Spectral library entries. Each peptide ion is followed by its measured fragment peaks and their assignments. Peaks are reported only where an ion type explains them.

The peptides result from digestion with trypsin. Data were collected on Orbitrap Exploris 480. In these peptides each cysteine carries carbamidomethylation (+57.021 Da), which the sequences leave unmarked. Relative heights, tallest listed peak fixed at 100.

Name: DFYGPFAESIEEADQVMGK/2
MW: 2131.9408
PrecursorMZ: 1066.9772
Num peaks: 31
120.081 38 imm(F)
129.102 28 y1-H2O
130.086 19 y1-NH3
136.076 64 imm(Y)
147.113 35 y1
187.108 91 y2-NH3
204.135 29 y2
235.108 39 a2
263.103 29 b2
302.151 11 int(GPF)
316.167 11 int(PFA)
330.129 12 int(EEA)
335.174 36 y3
373.187 13 int(GPFA)
434.243 14 y4
443.213 17 int(IEEA)
444.172 11 int(EADQ)
445.207 23 int(PFAE)
545.276 11 y5-NH3
562.301 19 y5
677.330 24 y6
748.369 19 y7
859.398 30 y8-H2O
877.407 36 y8
988.433 11 y9-H2O
1006.448 75 y9
1119.539 21 y10
1206.563 100 y11
1335.610 82 y12
1406.646 52 y13
1650.779 15 y15
How sure: near certain

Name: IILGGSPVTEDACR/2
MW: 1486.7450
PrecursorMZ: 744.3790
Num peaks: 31
169.133 2 int(PV-CO)
171.113 2 int(LG)
175.119 2 y1
197.128 2 int(PV)
199.180 36 a2
202.082 1 int(GGS)
227.175 26 b2
228.134 3 int(LGG)
284.197 1 int(ILG)
315.166 5 int(LGGS)
335.150 1 y2
340.260 2 b3
341.219 2 int(ILGG)
397.281 1 b4
406.186 11 y3
521.211 5 y4
650.256 5 y5
751.303 22 y6
850.372 7 y7
929.416 3 y8-H2O
930.401 2 y8-NH3
947.424 100 y8
1016.449 3 y9-H2O
1034.456 15 y9
1073.465 3 y10-H2O
1091.477 20 y10
1130.489 7 y11-H2O
1148.499 77 y11
1243.571 9 y12-H2O
1261.583 83 y12
1374.671 2 y13
How sure: near certain

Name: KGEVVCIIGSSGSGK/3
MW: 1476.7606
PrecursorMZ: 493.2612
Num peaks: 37
129.102 10 y1-H2O
130.086 3 y1-NH3
133.043 20 imm(C(cam))
143.118 3 int(IG-CO)
145.061 2 int(GS)
147.113 6 y1
171.113 2 int(IG)
187.108 1 y2-NH3
204.134 7 y2
246.127 3 int(CI-CO)
257.156 2 b5++
260.107 1 int(VC)
274.123 2 int(CI)
315.167 2 b3
330.177 1 y4-H2O
348.187 7 y4
385.207 1 int(GEVV)
386.240 1 a4
396.225 1 b4-H2O
414.235 10 b4
417.210 2 y5-H2O
435.220 12 y5
485.309 5 a5
495.293 2 b5-H2O
504.241 1 y6-H2O
513.303 36 b5
522.252 15 y6
561.263 10 y7-H2O
579.273 100 y7
645.338 5 a6
655.323 2 b6-H2O
673.333 60 b6
692.357 41 y8
758.423 10 a7
768.406 1 b7-H2O
786.417 47 b7
805.443 6 y9
How sure: near certain